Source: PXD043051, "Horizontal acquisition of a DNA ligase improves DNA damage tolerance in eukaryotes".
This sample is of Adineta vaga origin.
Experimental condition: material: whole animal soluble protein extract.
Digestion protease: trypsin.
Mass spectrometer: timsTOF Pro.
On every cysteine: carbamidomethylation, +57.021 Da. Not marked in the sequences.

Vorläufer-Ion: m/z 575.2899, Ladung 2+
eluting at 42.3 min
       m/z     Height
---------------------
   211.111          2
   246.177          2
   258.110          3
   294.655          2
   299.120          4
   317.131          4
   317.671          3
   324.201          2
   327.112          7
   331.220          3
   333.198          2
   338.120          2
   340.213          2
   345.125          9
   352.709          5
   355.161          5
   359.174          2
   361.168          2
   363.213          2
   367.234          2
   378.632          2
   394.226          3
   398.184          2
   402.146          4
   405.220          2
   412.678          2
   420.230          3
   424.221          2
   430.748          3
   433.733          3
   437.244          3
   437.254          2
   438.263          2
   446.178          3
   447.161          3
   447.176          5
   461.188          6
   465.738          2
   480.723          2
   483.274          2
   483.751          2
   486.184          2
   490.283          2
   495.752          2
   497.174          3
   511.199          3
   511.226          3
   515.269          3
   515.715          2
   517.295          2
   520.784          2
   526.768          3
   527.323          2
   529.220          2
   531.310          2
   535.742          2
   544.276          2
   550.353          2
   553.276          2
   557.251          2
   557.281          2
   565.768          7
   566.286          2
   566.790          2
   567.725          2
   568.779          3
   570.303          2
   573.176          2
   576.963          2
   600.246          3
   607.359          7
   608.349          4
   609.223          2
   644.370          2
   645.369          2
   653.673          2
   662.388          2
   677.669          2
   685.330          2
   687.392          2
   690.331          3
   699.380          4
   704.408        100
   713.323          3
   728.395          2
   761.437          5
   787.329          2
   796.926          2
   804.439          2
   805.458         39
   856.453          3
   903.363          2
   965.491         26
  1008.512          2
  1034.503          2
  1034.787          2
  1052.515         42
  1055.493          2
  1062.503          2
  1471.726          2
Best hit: PSCTPGLVYR (almost certain)
Modifications: only the fixed ones
Monoisotopic mass: 1148.5648 Da
Error: +0.4 ppm
Intensity explained: 58%
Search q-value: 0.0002
Neutral mass: 1148.565 Da
Termini: one end was not made by the enzyme
Peak labels:
- 317.131: a3
- 327.112: b3-H2O
- 345.125: b3
- 352.709: y6++
- 367.234: int. PGLV
- 394.226: y7-H2O++
- 420.230: y3-NH3
- 437.254: y3
- 446.178: b4
- 526.768: y9++
- 566.286: parent-H2O++
- 566.790: parent-H2O++ isotope
- 600.246: b6
- 607.359: y5
- 687.392: y6-NH3
- 704.408: y6
- 713.323: b7
- 805.458: y7
- 965.491: y8
- 1034.503: y9-H2O
- 1052.515: y9